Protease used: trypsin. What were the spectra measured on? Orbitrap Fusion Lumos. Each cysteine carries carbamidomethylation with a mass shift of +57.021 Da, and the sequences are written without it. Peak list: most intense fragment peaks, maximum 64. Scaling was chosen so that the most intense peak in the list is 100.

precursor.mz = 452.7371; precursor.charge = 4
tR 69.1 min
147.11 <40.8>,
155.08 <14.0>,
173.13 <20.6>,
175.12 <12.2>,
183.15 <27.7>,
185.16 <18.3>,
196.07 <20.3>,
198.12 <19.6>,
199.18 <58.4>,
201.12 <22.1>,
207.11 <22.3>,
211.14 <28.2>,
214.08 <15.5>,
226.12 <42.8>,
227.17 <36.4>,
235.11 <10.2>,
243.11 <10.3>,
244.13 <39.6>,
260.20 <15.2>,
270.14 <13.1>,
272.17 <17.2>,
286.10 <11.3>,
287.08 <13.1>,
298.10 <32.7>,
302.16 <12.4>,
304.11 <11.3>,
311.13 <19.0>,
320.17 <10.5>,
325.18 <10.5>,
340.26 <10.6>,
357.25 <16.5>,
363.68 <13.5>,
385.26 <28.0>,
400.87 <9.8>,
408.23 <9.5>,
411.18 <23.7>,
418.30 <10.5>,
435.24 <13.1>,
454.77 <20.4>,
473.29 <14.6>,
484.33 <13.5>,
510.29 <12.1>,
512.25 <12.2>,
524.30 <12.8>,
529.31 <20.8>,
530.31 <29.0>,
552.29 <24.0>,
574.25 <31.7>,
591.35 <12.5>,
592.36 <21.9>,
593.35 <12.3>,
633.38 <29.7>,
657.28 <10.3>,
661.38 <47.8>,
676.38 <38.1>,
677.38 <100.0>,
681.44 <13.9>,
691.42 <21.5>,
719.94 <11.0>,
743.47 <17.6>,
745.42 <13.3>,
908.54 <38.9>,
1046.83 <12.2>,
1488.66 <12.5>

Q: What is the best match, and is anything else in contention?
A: HCIYTPQPGFHLPLK (0.99)

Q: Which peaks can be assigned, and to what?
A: 147.11: y1, 260.20: y2, 298.10: b2, 357.25: y3, 411.18: b3, 454.77: y8²⁺, 510.29: y9-NH3²⁺, 574.25: b4, 657.28: b5-H2O, 908.54: y8

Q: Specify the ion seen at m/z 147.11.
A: m/z 147.11 corresponds to y1, i.e. the last residue (K), charge 1+.

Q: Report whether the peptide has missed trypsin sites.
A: The peptide contains none.